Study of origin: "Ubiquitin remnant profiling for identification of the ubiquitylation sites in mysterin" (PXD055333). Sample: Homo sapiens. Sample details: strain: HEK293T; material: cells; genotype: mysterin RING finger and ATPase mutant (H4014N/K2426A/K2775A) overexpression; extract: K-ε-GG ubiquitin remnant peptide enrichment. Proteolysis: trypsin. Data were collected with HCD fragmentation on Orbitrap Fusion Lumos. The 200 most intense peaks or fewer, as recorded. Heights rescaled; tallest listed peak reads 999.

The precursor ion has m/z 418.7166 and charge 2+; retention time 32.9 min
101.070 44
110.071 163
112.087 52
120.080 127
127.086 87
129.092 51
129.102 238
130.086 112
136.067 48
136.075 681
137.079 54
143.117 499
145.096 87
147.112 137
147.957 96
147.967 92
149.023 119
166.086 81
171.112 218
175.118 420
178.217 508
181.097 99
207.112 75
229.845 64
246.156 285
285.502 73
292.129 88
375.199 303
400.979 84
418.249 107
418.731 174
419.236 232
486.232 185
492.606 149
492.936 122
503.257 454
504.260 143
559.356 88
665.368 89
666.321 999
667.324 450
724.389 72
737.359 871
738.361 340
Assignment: VAYQEAR
Match confidence: 0.99
Not ruled out: -
Elemental formula: C36H57N11O12
Monoisotopic mass: 835.4188 Da
Mass error: -0.2 ppm
Bonds covered: 6 of 6
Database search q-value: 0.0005
Protein: Nuclear pore membrane glycoprotein 210 (NUP210, Q8TEM1)
Protein positions: 935-941
Observed mass: 835.419 Da
Order not fixed by the main ion series: none
Peak annotations: y1 (175.118) | y2 (246.156) | y3 (375.199) | y4 (503.257) | y5 (666.321) | y6 (737.359) | b2 (171.112) | y4-17 (486.232) | a2 (143.117) | YQ internal (292.129) | immonium Q (101.070) | immonium R-17 (112.087) | immonium Y (136.075) | immonium Y iso1 (137.079) | y4 iso1 (504.260) | y5 iso1 (667.324) | y6 iso1 (738.361)